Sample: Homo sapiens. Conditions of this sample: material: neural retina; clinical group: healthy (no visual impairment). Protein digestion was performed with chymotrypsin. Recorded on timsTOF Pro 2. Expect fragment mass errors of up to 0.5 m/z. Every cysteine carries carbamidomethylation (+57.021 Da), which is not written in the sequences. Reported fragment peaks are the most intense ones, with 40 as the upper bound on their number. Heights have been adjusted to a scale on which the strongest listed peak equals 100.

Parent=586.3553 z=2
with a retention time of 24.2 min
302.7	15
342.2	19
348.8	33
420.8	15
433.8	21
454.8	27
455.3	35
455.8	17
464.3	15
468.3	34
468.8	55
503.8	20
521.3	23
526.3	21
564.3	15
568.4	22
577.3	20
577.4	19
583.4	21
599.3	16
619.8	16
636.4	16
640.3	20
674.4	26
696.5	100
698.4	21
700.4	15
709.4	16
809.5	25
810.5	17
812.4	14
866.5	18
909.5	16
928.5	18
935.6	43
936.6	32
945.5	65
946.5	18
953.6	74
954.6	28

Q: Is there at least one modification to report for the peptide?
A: No, there is none to report.

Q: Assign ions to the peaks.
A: 945.5 -> y9, 568.4 -> b5, 696.5 -> b6, 348.8 -> b6²⁺, 809.5 -> b7, 866.5 -> b8, 433.8 -> b8²⁺, 953.6 -> b9, 700.4 -> y7-H2O, 928.5 -> y9-NH3, 935.6 -> b9-H2O, 577.3 -> p-H2O²⁺, 810.5 -> b7+i, 936.6 -> b9-H2O+i, 946.5 -> y9+i, 954.6 -> b9+i

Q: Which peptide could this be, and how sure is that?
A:
  LLKVNQIGSVT (prob. 99%)

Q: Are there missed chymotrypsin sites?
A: Cleavage did not occur after L1 and L2; the total is 2.

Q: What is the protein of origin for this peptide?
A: Gamma-enolase (ENO2, P09104), residues 341 to 351; number of other genes with the same peptide: 2.

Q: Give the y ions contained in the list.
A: y9.

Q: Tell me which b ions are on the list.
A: b5, b6, b7, b8 and b9.